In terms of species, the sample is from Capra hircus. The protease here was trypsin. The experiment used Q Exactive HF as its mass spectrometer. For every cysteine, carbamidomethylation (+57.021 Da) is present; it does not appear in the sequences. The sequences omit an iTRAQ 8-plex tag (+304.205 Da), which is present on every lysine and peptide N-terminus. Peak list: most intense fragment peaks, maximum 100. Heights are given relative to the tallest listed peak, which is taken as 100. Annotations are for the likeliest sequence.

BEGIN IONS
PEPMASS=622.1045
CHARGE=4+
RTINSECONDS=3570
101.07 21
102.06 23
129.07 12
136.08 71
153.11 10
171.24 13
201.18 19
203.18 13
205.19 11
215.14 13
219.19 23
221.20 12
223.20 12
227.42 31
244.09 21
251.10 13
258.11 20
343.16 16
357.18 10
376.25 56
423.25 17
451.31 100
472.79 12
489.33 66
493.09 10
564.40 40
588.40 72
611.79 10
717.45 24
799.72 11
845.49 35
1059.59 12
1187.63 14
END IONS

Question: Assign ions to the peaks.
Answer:
101.07 Q immonium
102.06 E immonium
136.08 Y immonium
215.14 internal-LT
343.16 internal-QVD
376.25 b1
451.31 y1
489.33 b2
564.40 y2
588.40 b3
717.45 b4
845.49 b5
1059.59 b7
1187.63 b8

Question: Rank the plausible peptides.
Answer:
* ALVEQVDQLLTDYEIK, firm

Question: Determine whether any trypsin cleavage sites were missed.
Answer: No, none.

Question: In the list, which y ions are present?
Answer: y1 and y2.

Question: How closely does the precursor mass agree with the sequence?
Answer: From the calculated m/z, 622.1057, an error of -1.9 ppm follows.